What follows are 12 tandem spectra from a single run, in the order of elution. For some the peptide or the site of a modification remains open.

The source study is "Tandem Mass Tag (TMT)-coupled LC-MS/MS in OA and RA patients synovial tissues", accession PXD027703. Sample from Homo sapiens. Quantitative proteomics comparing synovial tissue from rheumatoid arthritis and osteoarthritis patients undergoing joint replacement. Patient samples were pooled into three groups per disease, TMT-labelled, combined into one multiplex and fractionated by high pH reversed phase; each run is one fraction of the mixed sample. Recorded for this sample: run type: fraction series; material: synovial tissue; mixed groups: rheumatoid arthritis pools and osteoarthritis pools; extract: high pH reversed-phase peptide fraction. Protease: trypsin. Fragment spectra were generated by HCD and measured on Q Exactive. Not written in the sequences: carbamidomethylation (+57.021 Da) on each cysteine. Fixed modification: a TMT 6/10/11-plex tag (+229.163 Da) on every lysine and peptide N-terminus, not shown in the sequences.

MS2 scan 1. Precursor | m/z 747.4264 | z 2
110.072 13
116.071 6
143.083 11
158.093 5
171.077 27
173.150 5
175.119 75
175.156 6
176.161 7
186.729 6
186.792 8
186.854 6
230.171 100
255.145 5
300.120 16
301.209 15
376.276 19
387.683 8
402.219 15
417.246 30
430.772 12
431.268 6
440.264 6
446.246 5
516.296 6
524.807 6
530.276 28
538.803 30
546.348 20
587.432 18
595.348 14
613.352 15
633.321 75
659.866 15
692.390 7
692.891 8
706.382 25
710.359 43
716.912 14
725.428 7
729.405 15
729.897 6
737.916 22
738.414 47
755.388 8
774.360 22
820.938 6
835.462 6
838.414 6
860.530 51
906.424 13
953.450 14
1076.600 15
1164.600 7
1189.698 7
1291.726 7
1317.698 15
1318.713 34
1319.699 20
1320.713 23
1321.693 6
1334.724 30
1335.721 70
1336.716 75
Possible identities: {"KASDSELER picked at isotope +1": "very likely"}
Elemental formula: C57[13C]8H111N15[15N]2O22; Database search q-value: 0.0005
What each peak is: 175.119: y1; 417.246: y3; 633.321: y5; 906.424: y8; 587.432: b1; 860.530: b4; 430.772: b4++; 1076.600: b6; 538.803: b6++; 1189.698: b7; 595.348: b7++; 1318.713: b8; 659.866: b8++; 158.093: y1-NH3; 737.916: precursor-H2O++; 738.414: precursor-NH3++; 230.171: whole tag

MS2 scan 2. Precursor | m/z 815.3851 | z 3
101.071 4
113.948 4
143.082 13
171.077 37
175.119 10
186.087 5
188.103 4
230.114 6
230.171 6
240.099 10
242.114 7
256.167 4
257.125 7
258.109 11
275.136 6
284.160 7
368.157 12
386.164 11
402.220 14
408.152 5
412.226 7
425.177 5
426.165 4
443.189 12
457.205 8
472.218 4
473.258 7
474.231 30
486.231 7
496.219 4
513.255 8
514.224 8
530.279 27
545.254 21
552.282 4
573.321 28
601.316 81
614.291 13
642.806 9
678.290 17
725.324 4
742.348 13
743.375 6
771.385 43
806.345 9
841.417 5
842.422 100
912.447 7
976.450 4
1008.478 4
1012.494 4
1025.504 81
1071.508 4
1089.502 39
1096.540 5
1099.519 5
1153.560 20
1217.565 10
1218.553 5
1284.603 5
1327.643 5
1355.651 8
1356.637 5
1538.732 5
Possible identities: {"GDAGAP(+15.99)GAP(+15.99)GSQGAP(+15.99)GLQGM(+15.99)P(+15.99)GER": "likely"}
What each peak is: 175.119: y1; 474.231: y4; 678.290: y6; 806.345: y7; 976.450: y9; 1089.502: y10; 545.254: y10++; 1217.565: y12; 402.220: b2; 473.258: b3; 530.279: b4; 601.316: b5; 771.385: b7; 842.422: b8; 1012.494: b10; 1099.519: b11; 1284.603: b13; 1355.651: b14; 457.205: y4-NH3; 614.291: y6-CH4SO; 742.348: y7-CH4SO; 1025.504: y10-CH4SO; 513.255: y10-CH4SO++; 1096.540: y11-CH4SO; 1153.560: y12-CH4SO; 1538.732: y16-CH4SO; 573.321: a5; 1327.643: a14; 143.082: int P(+15.99)G-CO; 171.077: int P(+15.99)G; 186.087: int QG; 240.099: int P(+15.99)GS-H2O; 242.114: int GAP(+15.99); 257.125: int QGA; 258.109: int P(+15.99)GS; 284.160: int P(+15.99)GL; 443.189: int P(+15.99)GSQG; 514.224: int P(+15.99)GSQGA; 101.071: imm. Q; 230.171: whole tag

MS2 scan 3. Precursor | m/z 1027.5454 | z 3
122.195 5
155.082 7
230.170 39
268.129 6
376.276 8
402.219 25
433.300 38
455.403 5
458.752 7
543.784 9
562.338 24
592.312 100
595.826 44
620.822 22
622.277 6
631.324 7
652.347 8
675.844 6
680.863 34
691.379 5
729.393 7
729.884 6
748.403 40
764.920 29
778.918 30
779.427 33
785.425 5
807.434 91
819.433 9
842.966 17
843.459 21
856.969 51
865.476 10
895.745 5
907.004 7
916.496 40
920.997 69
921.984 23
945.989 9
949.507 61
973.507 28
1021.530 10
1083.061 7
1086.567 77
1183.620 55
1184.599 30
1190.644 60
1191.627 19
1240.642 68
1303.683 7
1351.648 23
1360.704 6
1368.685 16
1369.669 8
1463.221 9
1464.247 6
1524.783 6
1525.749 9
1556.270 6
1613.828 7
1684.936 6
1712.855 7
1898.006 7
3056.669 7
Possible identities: none found

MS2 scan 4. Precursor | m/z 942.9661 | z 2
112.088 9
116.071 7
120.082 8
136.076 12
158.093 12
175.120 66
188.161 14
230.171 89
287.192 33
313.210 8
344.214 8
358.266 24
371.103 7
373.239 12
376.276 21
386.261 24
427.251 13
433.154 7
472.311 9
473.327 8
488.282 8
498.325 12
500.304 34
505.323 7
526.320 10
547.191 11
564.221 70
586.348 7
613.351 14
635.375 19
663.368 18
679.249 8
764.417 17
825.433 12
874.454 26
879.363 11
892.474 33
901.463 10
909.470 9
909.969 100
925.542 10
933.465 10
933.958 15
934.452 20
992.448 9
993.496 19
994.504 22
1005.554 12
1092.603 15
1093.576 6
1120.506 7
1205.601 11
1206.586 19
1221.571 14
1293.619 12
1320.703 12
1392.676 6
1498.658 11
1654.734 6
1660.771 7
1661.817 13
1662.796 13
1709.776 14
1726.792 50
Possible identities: {"GVNYTQLSIDNCDR picked at isotope +1": "near certain"}
Elemental formula: C75[13C]4H127N22[15N]O28S; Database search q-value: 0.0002
What each peak is: 175.120: y1; 564.221: y4; 679.249: y5; 879.363: y7; 992.448: y8; 1120.506: y9; 1498.658: y12; 287.192: b1; 386.261: b2; 500.304: b3; 663.368: b4; 764.417: b5; 892.474: b6; 1005.554: b7; 1320.703: b10; 158.093: y1-NH3; 433.154: y3-NH3; 547.191: y4-NH3; 358.266: a2; 472.311: a3; 635.375: a4; 933.465: precursor-H2O++; 112.088: imm. R-NH3; 136.076: imm. Y; 230.171: whole tag

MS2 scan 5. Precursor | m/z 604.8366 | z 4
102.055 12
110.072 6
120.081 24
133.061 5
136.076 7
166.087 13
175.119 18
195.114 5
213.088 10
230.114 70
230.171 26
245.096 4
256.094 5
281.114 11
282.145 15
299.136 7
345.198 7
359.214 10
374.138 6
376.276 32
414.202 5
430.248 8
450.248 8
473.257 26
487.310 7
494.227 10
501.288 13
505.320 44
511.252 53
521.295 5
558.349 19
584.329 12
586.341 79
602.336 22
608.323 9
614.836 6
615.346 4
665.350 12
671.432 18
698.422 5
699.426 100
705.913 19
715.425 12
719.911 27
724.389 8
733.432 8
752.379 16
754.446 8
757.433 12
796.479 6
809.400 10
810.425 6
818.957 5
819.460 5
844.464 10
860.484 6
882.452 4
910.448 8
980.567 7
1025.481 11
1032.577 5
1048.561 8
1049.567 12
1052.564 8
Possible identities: {"EAATLEVERPLPM(+15.99)EVEK picked at isotope +1": "very likely", "EAATLEVERPLP(+15.99)MEVEK picked at isotope +1": "long shot"}
The doubt is over which residue is modified.
Elemental formula: C100[13C]8H181N23[15N]2O34S; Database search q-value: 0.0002
What each peak is (best match): 376.276: y1; 505.320: y2; 733.432: y4; 359.214: b1; 430.248: b2; 501.288: b3; 602.336: b4; 715.425: b5; 844.464: b6; 614.836: b9++; 719.911: b11++; 487.310: y2-H2O; 584.329: b4-H2O; 374.138: int PM(+15.99)E; 102.055: imm. E; 230.171: whole tag

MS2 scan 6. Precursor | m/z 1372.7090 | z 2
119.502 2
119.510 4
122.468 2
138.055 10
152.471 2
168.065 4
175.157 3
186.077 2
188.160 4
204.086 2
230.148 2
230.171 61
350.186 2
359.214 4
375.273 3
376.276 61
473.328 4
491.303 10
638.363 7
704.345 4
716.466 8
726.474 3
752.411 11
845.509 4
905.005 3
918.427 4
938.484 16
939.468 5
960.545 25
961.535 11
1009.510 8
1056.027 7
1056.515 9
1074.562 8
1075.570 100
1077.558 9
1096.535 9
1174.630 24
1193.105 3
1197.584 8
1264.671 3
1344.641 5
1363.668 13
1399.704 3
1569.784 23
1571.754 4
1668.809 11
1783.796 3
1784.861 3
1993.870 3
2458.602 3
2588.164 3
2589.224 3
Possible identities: {"EKEDDVPQFTSAGENFDK picked at isotope +1": "near certain"}
Elemental formula: C112[13C]12H190N25[15N]3O41; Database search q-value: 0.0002
What each peak is: 376.276: y1; 491.303: y2; 638.363: y3; 752.411: y4; 938.484: y6; 1009.510: y7; 1096.535: y8; 1197.584: y9; 1344.641: y10; 1569.784: y12; 1193.105: y17++; 359.214: b1; 716.466: b2; 845.509: b3; 960.545: b4; 1075.570: b5; 1174.630: b6; 1363.668: precursor-NH3++; 230.171: whole tag

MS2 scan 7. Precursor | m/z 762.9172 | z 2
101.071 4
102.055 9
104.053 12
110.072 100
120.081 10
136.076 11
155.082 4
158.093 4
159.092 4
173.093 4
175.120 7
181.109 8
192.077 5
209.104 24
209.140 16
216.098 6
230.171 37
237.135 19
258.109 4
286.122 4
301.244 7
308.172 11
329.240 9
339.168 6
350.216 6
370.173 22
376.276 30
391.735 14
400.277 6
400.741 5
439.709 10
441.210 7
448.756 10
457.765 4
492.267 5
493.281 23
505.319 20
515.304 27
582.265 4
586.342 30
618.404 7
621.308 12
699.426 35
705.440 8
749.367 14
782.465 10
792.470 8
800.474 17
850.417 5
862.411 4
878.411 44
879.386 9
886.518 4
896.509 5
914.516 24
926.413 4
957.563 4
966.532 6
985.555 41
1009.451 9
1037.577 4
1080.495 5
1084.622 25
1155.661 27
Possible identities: {"VADALTNAVAHVD": "near certain"}
Elemental formula: C63[13C]4H110N17[15N]O22; Error: +3.4 ppm; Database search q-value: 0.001; Specificity: one end was not made by the enzyme
What each peak is: 370.173: y3; 441.210: y4; 329.240: b1; 400.277: b2; 515.304: b3; 586.342: b4; 699.426: b5; 800.474: b6; 914.516: b7; 985.555: b8; 1084.622: b9; 1155.661: b10; 782.465: b6-H2O; 896.509: b7-H2O; 301.244: a1; 886.518: a7; 957.563: a8; 181.109: int AH-CO; 209.104: int AH; 209.140: int HV-CO; 216.098: int TN; 237.135: int HV; 258.109: int ADA; 308.172: int VAH; 110.072: imm. H; 230.171: whole tag

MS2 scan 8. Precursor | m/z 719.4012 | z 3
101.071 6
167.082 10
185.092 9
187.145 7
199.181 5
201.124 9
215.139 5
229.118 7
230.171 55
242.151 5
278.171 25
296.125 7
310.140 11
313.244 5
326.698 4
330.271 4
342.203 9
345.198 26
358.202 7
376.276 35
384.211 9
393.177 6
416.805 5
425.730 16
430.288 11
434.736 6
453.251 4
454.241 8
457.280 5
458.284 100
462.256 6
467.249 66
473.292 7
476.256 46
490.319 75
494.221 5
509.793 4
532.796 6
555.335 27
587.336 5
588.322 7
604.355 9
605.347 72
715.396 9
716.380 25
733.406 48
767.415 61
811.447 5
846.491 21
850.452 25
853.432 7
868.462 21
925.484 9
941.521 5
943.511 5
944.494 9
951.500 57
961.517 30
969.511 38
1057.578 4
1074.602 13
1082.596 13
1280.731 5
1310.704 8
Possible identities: {"DLPPDTTLLDLQN(+0.98)NK": "near certain"}
Elemental formula: C89[13C]8H160N20[15N]2O32; Error: +1.8 ppm; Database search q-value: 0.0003
What each peak is: 376.276: y1; 490.319: y2; 605.347: y3; 733.406: y4; 846.491: y5; 961.517: y6; 1074.602: y7; 345.198: b1; 458.284: b2; 555.335: b3; 767.415: b5; 868.462: b6; 969.511: b7; 1082.596: b8; 1310.704: b10; 473.292: y2-NH3; 587.336: y3-H2O; 588.322: y3-NH3; 715.396: y4-H2O; 716.380: y4-NH3; 943.511: y6-H2O; 944.494: y6-NH3; 1057.578: y7-NH3; 850.452: b6-H2O; 951.500: b7-H2O; 430.288: a2; 941.521: a7; 187.145: int TL-CO; 201.124: int LD-CO; 215.139: int TL; 229.118: int LD; 242.151: int LQ; 310.140: int PPD; 342.203: int LLD; 101.071: imm. Q; 230.171: whole tag

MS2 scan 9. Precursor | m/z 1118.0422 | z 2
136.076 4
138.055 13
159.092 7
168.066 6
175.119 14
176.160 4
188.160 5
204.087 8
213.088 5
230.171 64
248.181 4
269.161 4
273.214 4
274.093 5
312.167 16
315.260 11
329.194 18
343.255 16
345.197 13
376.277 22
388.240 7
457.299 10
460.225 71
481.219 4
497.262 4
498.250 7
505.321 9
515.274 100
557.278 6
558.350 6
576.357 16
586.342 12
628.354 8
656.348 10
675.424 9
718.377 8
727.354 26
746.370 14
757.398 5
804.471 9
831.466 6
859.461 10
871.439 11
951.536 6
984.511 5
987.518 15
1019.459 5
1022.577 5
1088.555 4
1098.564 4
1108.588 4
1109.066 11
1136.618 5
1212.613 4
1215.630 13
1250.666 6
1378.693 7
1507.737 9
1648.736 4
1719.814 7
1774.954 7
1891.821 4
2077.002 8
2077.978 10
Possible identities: {"LNECLQEVYEPDWPGR picked at isotope +1": "near certain"}
Elemental formula: C96[13C]4H149N24[15N]O31S; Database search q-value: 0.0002
What each peak is: 175.119: y1; 329.194: y3; 515.274: y4; 727.354: y6; 1019.459: y8; 1648.736: y13; 1891.821: y15; 343.255: b1; 457.299: b2; 586.342: b3; 746.370: b4; 859.461: b5; 987.518: b6; 1215.630: b8; 1378.693: b9; 1507.737: b10; 1719.814: b12; 312.167: y3-NH3; 497.262: y4-H2O; 498.250: y4-NH3; 315.260: a1; 558.350: a3; 718.377: a4; 831.466: a5; 213.088: int PD; 136.076: imm. Y; 159.092: imm. W; 230.171: whole tag

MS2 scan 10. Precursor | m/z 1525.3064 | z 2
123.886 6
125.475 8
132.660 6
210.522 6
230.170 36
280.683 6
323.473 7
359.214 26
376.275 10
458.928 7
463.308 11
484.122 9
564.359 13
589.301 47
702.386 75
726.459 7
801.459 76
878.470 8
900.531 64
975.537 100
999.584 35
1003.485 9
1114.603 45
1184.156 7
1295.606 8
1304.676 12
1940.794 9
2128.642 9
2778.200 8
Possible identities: {"ETELVVVDTPGIFDTEVPNAETSK picked at isotope +1": "near certain"}
Elemental formula: C129[13C]8H220N28[15N]2O47; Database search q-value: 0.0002
What each peak is: 376.275: y1; 463.308: y2; 564.359: y3; 878.470: y6; 975.537: y7; 1304.676: y10; 359.214: b1; 589.301: b3; 702.386: b4; 801.459: b5; 900.531: b6; 999.584: b7; 1114.603: b8; 230.170: whole tag

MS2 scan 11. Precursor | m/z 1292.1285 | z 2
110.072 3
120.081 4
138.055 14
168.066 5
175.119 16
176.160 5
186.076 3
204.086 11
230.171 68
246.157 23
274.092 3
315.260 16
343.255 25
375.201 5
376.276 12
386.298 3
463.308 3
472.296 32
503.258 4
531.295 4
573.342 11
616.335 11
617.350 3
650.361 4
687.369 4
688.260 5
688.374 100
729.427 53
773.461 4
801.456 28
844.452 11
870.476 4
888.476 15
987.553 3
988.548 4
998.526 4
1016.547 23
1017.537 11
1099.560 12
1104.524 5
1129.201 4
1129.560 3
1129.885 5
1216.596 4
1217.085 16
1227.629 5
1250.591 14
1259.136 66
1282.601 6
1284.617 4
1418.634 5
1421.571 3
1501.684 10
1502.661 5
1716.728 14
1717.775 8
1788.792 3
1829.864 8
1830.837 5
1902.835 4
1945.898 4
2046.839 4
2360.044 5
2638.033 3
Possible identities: {"LETDISQM(+15.99)QGEMEDILQEAR picked at isotope +2": "very likely", "LETDISQMQGEM(+15.99)EDILQEAR picked at isotope +2": "long shot"}
The doubt is over which residue is modified.
Elemental formula: C103[13C]4H178N27[15N]O41S2; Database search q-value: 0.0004
What each peak is (best match): 175.119: y1; 246.157: y2; 375.201: y3; 503.258: y4; 616.335: y5; 729.427: y6; 844.452: y7; 1104.524: y9; 343.255: b1; 472.296: b2; 573.342: b3; 688.374: b4; 801.456: b5; 888.476: b6; 1016.547: b7; 1829.864: y16-CH4SO; 870.476: b6-H2O; 998.526: b7-H2O; 315.260: a1; 773.461: a5; 988.548: a7; 1282.601: precursor-NH3++; 230.171: whole tag

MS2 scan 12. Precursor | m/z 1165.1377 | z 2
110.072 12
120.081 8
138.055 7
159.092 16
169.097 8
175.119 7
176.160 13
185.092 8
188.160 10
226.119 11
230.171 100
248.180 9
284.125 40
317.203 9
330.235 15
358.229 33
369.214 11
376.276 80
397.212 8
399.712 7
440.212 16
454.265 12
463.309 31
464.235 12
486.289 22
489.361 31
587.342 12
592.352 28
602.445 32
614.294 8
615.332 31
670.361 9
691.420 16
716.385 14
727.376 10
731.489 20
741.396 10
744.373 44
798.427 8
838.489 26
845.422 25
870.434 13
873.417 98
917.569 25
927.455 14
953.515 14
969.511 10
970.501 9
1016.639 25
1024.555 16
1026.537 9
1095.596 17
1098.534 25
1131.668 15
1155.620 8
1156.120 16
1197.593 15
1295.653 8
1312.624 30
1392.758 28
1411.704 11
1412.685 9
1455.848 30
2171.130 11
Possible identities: {"QQEEEPQVDVWELLK picked at isotope +1": "near certain"}
Elemental formula: C99[13C]8H168N22[15N]2O33; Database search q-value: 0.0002
What each peak is: 376.276: y1; 489.361: y2; 602.445: y3; 731.489: y4; 917.569: y5; 1016.639: y6; 1131.668: y7; 1455.848: y10; 358.229: b1; 486.289: b2; 615.332: b3; 744.373: b4; 873.417: b5; 1098.534: b7; 1197.593: b8; 1312.624: b9; 1411.704: b10; 330.235: a1; 587.342: a3; 716.385: a4; 845.422: a5; 1155.620: precursor-H2O++; 1156.120: precursor-NH3++; 226.119: int PQ; 440.212: int PQVD; 159.092: imm. W; 230.171: whole tag